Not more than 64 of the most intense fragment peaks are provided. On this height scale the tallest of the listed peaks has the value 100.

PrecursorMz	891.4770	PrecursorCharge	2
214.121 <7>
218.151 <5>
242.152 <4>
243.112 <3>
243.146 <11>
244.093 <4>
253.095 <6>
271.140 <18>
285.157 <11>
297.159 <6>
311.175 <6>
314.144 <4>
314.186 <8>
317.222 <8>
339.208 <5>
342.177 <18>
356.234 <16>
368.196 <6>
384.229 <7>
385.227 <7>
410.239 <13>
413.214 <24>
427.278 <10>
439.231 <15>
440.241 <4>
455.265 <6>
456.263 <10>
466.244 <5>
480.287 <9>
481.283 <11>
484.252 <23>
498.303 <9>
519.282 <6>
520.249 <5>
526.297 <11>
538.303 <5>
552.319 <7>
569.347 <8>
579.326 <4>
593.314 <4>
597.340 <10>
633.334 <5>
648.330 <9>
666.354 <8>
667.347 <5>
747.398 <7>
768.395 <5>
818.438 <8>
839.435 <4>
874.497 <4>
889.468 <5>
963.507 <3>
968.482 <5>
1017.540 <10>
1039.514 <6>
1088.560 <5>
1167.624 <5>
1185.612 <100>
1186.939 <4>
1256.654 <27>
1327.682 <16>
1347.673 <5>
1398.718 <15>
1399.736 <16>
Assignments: 214.12 is int. GGV, 218.15 is y2, 242.15 is int. VAA, 271.14 is int. GGGV, 285.16 is b4, 297.16 is int. APAG, 311.18 is int. AAAP, 356.23 is a5, 368.20 is int. PAGAA, 384.23 is b5, 439.23 is int. PAGAAA, 455.27 is b6, 498.30 is a7, 519.28 is y5, 526.30 is b7, 569.35 is a8, 579.33 is b8-H2O, 593.31 is y13^2, 597.34 is b8, 648.33 is y6, 747.40 is y7, 818.44 is y8, 889.47 is y9, 1017.54 is y11, 1088.56 is y12, 1167.62 is y13-H2O, 1185.61 is y13, 1256.65 is y14, 1327.68 is y15, 1398.72 is y16
Proposed peptides:
- IGGGVAAAPAGAAAVETAEAK (prob. 99%)
Molecular formula: C76H128N22O27; Calculated mass: 1780.9319 Da; Error: +4.2 ppm; Cleavage: one end was not made by the enzyme

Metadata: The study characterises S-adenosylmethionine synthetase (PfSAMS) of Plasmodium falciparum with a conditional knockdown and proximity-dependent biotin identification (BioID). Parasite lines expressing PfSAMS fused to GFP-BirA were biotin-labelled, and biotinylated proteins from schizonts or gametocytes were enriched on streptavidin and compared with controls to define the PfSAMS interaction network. The sample: organism: Plasmodium falciparum; strain: NF54; extract: streptavidin pull-down of biotinylated proteins; method: nanoLC-MS/MS Orbitrap Exploris 480 DDA positive mode. Enzyme used for proteolysis: trypsin. The spectra were recorded with HCD fragmentation.